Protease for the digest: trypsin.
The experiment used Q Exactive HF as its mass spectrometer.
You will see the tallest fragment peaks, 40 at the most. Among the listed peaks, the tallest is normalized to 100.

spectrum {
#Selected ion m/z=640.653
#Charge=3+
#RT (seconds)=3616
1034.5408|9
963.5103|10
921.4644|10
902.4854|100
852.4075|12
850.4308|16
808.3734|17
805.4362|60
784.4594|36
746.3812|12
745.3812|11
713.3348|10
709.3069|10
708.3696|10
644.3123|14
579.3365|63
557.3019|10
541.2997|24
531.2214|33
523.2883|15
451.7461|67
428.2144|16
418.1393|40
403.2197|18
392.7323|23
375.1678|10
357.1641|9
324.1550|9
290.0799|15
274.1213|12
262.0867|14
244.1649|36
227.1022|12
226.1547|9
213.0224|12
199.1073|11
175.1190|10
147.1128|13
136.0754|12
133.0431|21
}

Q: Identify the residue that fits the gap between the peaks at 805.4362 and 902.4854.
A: Taking the difference yields 97.0492, in agreement with proline (P), residue mass 97.0528.

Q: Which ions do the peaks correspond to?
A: 175.1190 is y1+ +R; 579.3365 is y5+; 805.4362 is y7+ +PE; 403.2197 is y7++; 902.4854 is y8+ +P; 451.7461 is y8++; 290.0799 is b2+ +C[Carbamidomethyl]E; 418.1393 is b3+ +Q; 531.2214 is b4+ +I; 644.3123 is b5+ +I; 133.0431 is a1+; 262.0867 is a2+; 199.1073 is internal TP; 227.1022 is internal PE; 274.1213 is internal IC[Carbamidomethyl]; 324.1550 is internal PPE; 375.1678 is internal C[Carbamidomethyl]LT

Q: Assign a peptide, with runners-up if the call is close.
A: C[Carbamidomethyl]EQIIC[Carbamidomethyl]LTPPEPLHGR [very strong]

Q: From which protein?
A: C3/C5 convertase (DPMN_149288, A0A9D4FB33), residues 77 to 92.

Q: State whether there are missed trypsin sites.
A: None present.

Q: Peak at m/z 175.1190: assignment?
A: mz=175.1190; ion=y1+; description=the last residue (R), charge 1+